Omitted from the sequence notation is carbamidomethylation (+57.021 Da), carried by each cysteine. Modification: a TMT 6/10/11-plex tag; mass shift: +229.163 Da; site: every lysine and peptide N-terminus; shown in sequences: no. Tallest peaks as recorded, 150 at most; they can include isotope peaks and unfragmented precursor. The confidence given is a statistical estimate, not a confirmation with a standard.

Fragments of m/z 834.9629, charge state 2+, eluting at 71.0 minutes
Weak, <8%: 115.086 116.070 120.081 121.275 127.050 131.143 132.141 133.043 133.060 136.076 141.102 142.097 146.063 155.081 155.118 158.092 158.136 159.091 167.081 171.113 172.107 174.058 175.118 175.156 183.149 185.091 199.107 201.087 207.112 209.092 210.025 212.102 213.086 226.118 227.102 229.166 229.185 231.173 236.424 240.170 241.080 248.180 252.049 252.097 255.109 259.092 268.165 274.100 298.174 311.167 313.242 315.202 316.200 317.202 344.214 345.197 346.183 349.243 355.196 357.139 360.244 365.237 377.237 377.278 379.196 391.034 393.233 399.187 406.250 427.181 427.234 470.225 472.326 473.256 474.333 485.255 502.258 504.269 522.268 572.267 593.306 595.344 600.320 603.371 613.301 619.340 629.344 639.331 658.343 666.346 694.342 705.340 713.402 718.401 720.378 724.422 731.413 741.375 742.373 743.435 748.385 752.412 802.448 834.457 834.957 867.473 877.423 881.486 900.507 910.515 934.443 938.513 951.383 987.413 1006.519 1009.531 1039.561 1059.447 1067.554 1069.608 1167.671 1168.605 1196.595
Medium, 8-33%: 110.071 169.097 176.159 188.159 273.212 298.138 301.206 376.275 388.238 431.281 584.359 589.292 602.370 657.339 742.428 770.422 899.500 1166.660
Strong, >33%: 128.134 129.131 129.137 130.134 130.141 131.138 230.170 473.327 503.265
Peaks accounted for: 376.275: y1, 473.327: y2, 602.370: y3, 731.413: y4, 802.448: y5, 899.500: y6, 1069.608: y8, 1166.660: y9, 301.206: b1, 388.238: b2, 503.265: b3, 600.320: b4, 657.339: b5, 770.422: b6, 867.473: b7, 938.513: b8, 1067.554: b9, 1196.595: b10, 584.359: y3-H2O, 713.402: y4-H2O, 881.486: y6-H2O, 485.255: b3-H2O, 639.331: b5-H2O, 752.412: b6-H2O, 273.212: a1, 360.244: a2, 629.344: a5, 742.428: a6, 910.515: a8, 1039.561: a9, 1168.605: a10, 834.957: parent++, 141.102: PA-CO internal, 155.081: PG internal, 169.097: PA internal, 171.113: GL internal, 185.091: DP-CO internal, 199.107: EP-CO internal, 201.087: AE internal, 209.092: EP-H2O internal, 213.086: DP internal, 227.102: EP internal, 241.080: EE-H2O internal, 259.092: EE internal, 268.165: PGL internal, 298.138: PAE internal, 357.139: SDPG internal, 427.181: PAEE internal, 230.170: tag ion, 128.134: reporter, 129.131: reporter, 129.137: reporter, 130.134: reporter, 130.141: reporter, 131.138: reporter, 131.143: reporter, 132.141: reporter 13C, 231.173: tag ion 13C, 377.278: y1 13C, 474.333: y2 13C, 504.269: b3 13C, 603.371: y3 13C, 658.343: b5 13C, 743.435: a6 13C, 900.507: y6 13C, 1167.671: y9 13C
Peptide: ASDPGLPAEEPK
How sure: 99%
PTMs: only the fixed ones
Molecular formula: C68[13C]8H123N15[15N]2O24
Explained intensity: 83%
Backbone bonds with an ion: 11 of 11
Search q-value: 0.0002
Protein match: Multifunctional protein CAD (CAD, P27708)
Location: 1858-1869

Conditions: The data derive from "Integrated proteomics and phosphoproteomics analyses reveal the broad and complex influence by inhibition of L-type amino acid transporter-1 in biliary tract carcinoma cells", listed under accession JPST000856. Taxonomy: Homo sapiens. Sample details: strain: KKU-213; material: biliary tract cancer cells; extract: whole proteome. Digestion enzyme: trypsin. Instrument: Q Exactive.